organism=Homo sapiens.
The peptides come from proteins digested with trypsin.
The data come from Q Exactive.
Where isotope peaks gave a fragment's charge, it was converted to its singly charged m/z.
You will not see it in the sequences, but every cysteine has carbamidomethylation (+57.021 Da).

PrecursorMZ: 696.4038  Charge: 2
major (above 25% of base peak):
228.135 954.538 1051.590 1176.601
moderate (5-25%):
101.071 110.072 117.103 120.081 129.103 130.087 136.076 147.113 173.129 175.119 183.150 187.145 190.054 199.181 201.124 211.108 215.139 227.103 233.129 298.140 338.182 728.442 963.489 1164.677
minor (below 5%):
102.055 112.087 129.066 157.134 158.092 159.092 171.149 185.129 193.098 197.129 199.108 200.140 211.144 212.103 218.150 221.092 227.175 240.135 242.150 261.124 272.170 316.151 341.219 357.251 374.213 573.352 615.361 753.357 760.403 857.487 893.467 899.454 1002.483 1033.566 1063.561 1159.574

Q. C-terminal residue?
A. R, that is, arginine.

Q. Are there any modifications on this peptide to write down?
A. No, none.

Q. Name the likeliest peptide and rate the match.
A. VQLPPEIQLAQR - 99%

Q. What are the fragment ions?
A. 175.119 -> y1 +R, 374.213 -> y3 +AQ, 615.361 -> y5 +QL, 728.442 -> y6 +I, 857.487 -> y7 +E, 954.538 -> y8 +P, 1051.590 -> y9 +P, 1164.677 -> y10 +L, 228.135 -> b2 +VQ, 341.219 -> b3 +L, 158.092 -> y1-NH3, 211.108 -> b2-NH3, 200.140 -> a2, 157.134 -> int LA-CO, 183.150 -> int LP-CO, 185.129 -> int LA, 199.108 -> int PE-CO, 211.144 -> int LP, 227.103 -> int PE, 242.150 -> int QL, 101.071 -> Q immonium, 102.055 -> E immonium, 112.087 -> R-NH3 immonium

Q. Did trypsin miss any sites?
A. No site was missed.

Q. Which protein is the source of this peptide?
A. Ribosomal RNA processing protein 1 homolog A (RRP1, P56182), residues 5 to 16.

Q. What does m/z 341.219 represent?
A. Assignment for m/z 341.219: b3, i.e. the first 3 residues (VQL), charge 1+.

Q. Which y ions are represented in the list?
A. y1, y3, y5, y6, y7, y8, y9 and y10.